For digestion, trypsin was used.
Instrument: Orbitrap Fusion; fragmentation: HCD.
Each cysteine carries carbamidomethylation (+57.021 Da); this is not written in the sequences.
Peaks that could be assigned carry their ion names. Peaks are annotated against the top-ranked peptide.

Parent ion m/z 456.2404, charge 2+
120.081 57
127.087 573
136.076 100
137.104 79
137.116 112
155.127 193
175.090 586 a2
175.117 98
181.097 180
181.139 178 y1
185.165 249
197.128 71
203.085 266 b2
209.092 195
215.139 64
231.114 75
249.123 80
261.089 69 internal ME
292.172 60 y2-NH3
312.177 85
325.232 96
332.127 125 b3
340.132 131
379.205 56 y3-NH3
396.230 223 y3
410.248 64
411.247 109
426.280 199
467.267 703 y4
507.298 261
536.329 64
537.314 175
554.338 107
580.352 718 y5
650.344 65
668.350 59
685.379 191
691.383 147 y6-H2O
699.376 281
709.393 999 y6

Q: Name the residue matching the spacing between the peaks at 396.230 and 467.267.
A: Gap: 71.037 | Match: alanine (A) | Residue mass: 71.037

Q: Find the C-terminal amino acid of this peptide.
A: R, arginine.

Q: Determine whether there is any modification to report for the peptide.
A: Yes, as follows: a heavy SILAC label on R8.

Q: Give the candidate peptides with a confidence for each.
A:
#1 AMEIASQR(+6) [very high]